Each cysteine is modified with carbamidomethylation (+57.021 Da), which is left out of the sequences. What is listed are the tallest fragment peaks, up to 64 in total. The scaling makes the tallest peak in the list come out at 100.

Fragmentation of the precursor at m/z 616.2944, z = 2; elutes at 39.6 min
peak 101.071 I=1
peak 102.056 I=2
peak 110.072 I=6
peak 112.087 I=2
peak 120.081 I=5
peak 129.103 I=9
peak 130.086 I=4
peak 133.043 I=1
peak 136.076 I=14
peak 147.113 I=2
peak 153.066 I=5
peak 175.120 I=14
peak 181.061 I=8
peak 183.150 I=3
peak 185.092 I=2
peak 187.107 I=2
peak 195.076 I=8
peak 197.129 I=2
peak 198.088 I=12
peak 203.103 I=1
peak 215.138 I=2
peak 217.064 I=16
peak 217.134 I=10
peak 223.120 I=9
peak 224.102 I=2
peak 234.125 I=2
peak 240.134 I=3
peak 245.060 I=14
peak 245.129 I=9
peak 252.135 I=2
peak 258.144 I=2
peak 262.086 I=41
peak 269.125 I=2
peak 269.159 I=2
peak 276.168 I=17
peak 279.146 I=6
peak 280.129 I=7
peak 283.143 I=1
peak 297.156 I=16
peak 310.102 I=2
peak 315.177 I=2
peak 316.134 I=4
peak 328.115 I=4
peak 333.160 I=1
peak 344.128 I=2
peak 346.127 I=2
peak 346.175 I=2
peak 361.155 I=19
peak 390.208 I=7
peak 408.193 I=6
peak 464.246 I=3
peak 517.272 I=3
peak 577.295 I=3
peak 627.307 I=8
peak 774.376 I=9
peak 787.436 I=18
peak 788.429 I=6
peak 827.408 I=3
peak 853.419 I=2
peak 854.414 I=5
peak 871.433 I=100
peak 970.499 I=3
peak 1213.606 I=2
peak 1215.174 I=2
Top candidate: M(ox)NVPFYTSTR - 0.99
Formula: C54H82N14O17S; Calculated mass: 1230.5703 Da; Matched intensity: 65%; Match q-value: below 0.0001
Annotation: 871.433 [y7], 262.086 [b2], 361.155 [b3], 276.168 [y2], 297.156 [b3-CH4SO], 175.120 [y1], 136.076 [immonium Y], 245.060 [b2-NH3], 198.088 [b2-CH4SO], 217.134 [int. PF-CO], 774.376 [y6], 245.129 [int. PF], 627.307 [y5], 408.193 [int. PFY], 854.414 [y7-NH3], 120.081 [immonium F], 970.499 [y8], 464.246 [y4], 197.129 [int. VP], 112.087 [immonium R-NH3], 853.419 [y7-H2O], 344.128 [b3-NH3], 346.175 [y3-NH3], 333.160 [a3]

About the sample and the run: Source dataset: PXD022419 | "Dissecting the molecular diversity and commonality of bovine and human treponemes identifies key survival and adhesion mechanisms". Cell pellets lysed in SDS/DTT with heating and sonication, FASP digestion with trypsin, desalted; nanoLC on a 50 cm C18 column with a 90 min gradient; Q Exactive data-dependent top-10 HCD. Experimental condition: material: cell pellet. Proteolysis: trypsin. The mass spectrometer was Q Exactive.